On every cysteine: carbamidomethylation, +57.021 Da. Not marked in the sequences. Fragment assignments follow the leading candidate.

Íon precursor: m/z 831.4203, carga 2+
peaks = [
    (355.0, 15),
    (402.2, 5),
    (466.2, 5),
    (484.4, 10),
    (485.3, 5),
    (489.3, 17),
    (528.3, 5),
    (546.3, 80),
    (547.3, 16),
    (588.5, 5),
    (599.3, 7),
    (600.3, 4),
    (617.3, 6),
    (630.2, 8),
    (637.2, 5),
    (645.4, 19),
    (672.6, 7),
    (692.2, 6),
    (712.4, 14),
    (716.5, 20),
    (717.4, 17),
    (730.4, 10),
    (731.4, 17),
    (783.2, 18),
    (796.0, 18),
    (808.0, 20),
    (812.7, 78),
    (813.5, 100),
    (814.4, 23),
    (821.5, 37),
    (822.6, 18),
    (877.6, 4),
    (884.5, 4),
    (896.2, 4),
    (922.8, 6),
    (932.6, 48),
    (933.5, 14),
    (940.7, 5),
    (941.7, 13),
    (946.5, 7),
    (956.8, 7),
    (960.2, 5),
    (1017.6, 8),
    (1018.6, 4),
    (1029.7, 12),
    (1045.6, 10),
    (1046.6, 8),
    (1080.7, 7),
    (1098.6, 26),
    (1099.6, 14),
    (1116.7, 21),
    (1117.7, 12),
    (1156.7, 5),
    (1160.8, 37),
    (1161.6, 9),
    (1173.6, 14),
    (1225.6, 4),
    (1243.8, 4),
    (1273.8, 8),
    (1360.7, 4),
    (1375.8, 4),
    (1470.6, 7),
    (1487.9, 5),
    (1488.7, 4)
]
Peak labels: 402.2 y(3) +NIR; 489.3 y(4) +S; 546.3 y(5) +G; 645.4 y(6) +V; 716.5 y(7) +A; 932.6 y(9) +TD; 1045.6 y(10) +I; 1160.8 y(11) +D; 1273.8 y(12) +I; 617.3 b(6); 730.4 b(7) +I; 946.5 b(9) +TD; 1017.6 b(10) +A; 1116.7 b(11) +V; 1173.6 b(12) +G; 1487.9 b(15) +SNI; 528.3 y(5)-H2O; 484.4 b(5)-H2O; 599.3 b(6)-H2O; 712.4 b(7)-H2O; 813.5 b(8)-H2O; 1098.6 b(11)-H2O; 547.3 y(5) 13C; 933.5 y(9) 13C; 1018.6 b(10) 13C; 1046.6 y(10) 13C; 1099.6 b(11)-H2O 13C; 1117.7 b(11) 13C; 1161.6 y(11) 13C; 1488.7 b(15) 13C
Peptide matches:
- GTETIDITDAVGSNIR (0.99)
PTMs: none; Theoretical neutral mass: 1660.8268 Da; Error: -0.4 ppm; Cleavages seen: 10 of 15

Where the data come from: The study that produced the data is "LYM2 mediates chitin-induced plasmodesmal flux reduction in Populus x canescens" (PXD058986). Sample organism: Populus tremula x Populus alba. Recorded for this sample: strain: INRA 717-1B4; material: leaf; extract: chitin bead affinity pull-down, SDS-PAGE gel slice in-gel tryptic digest. The proteins underwent trypsin digestion. Note that the instrument was LTQ Orbitrap Velos. Expect fragment mass errors of up to 0.5 m/z.